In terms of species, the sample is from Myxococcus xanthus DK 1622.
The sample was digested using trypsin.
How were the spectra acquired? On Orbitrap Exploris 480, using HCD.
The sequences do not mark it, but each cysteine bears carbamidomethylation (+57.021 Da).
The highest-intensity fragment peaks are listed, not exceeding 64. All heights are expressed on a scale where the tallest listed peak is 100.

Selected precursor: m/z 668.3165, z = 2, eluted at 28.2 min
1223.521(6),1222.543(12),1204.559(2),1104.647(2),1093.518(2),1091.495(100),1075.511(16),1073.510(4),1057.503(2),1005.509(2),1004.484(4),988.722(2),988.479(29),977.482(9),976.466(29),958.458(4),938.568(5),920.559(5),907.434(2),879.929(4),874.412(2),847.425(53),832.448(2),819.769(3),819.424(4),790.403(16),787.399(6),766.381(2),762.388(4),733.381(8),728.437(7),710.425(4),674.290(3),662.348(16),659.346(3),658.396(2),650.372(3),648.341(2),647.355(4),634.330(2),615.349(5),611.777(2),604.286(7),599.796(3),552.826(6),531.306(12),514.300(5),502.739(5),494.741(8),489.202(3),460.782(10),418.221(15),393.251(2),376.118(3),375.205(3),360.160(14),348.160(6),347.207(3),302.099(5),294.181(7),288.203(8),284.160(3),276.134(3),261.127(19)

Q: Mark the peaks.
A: y3 +WGR at 418.221 | y4 +L at 531.306 | y5 +M at 662.348 | y6 +A at 733.381 | y7 +G at 790.403 | y8 +G at 847.425 | y9 +E at 976.466 | y10 +D at 1091.495 | y11 +M at 1222.543 | y11++ at 611.777 | b3 +LMD at 360.160 | b4 +E at 489.202 | b7 +GGA at 674.290 | y9-H2O at 958.458 | internal-DEG at 302.099 | internal-MDE at 376.118

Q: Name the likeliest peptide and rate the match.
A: LMDEGGAMLWGR
Certainty: highly likely, 90%
Looks chimeric with: M[Oxidation]LSPEDMVELR (2+), giving b2 at 261.127 | y2 at 288.203 | b3 at 348.160 | y5 at 647.355 | y6 at 762.388 | y8 at 988.479 | y9 at 1075.511